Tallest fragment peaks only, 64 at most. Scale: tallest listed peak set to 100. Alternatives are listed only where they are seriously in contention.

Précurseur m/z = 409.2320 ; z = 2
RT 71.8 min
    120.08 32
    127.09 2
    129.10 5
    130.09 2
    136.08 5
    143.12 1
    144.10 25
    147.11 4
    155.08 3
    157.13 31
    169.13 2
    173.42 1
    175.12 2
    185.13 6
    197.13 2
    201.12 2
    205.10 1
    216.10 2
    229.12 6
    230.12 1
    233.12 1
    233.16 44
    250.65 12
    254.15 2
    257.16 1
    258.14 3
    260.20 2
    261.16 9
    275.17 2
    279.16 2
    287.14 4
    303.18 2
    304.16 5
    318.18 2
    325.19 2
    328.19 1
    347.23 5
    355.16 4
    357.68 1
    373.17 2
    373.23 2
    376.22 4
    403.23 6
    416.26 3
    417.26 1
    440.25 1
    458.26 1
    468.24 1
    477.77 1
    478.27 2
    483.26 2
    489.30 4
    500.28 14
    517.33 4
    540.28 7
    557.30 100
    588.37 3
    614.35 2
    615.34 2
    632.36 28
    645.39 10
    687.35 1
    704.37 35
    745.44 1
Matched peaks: 175.12 (y1 +R), 304.16 (y2 +T[+27.9949]), 403.23 (y3 +V), 500.28 (y4 +P), 250.65 (y4++), 557.30 (y5 +G), 279.16 (y5++), 704.37 (y6 +F), 261.16 (b2 +IF), 318.18 (b3 +G), 287.14 (y2-NH3), 483.26 (y4-NH3), 540.28 (y5-NH3), 687.35 (y6-NH3), 233.16 (a2), 127.09 (internal GP-CO), 155.08 (internal GP), 169.13 (internal PV-CO), 197.13 (internal PV), 201.12 (internal VT[+27.9949]-CO), 205.10 (internal FG), 229.12 (internal VT[+27.9949]), 254.15 (internal GPV), 120.08 (immonium F)
Plausible peptides:
1. IFGPVT[+27.9949]R (prob. 0.90)
PTMs: formylation on T6 | Molecular formula: C38H60N10O10 | Calculated monoisotopic mass: 816.4494 Da | Precursor mass error: +0.1 ppm | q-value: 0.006 | Protein: Uncharacterized protein (WMQ36_14760, A0ABV1D754) | Residues: 76-82 | Neutral mass: 816.449 Da

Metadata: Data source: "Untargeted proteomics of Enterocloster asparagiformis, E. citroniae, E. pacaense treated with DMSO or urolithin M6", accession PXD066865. Anaerobic cultures treated 4 h with 50 µM urolithin M6 or DMSO; cells pelleted, PBS-washed, sonicated in Tris/NaCl lysis buffer with protease inhibitors; soluble proteins analysed by untargeted LC-MS/MS on an Orbitrap Fusion. Experimental condition: material: cell lysate; treatment: vehicle (DMSO); time: 4 h. The proteins had been digested by trypsin. Instrument of acquisition: Orbitrap Fusion.